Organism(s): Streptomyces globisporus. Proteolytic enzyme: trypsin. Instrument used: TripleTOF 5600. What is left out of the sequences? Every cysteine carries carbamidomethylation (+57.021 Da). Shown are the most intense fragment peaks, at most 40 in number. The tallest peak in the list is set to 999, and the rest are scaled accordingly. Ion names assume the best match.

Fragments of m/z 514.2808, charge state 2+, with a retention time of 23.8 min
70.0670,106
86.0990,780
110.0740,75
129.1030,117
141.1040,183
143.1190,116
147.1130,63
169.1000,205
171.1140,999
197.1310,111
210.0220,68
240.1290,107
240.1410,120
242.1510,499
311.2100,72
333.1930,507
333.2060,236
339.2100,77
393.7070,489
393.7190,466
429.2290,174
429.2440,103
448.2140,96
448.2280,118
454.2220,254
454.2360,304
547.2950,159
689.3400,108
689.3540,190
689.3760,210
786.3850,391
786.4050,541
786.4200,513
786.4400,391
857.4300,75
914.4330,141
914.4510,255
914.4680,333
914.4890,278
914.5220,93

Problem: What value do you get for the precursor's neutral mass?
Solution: Using (m/z − 1.00728) × 2, the mass is 1026.547 Da.

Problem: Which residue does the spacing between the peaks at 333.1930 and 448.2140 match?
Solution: Here the gap is 115.0210, a match for aspartate (D) with its residue mass of 115.0269.

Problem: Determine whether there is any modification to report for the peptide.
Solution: No.

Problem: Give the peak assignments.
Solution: 70.0670: immonium P; 86.0990: immonium L/I; 129.1030: y(1)-H2O+; 143.1190: a(2)+; 147.1130: y(1)+; 171.1140: b(2)+; 242.1510: b(3)+; 333.1930: y(2)+; 393.7070: y(7)++; 429.2290: y(8)++; 448.2140: y(3)+; 547.2950: y(4)+; 689.3540: y(6)+; 786.4200: y(7)+; 914.4680: y(9)+

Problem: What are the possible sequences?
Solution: IGAPAAVDWK
Est. probability: 0.99

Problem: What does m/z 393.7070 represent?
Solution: It is y(7)++ at m/z 393.7070: the last 7 residues (PAAVDWK), charge 2+.

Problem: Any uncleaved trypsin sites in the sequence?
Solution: Count: 0.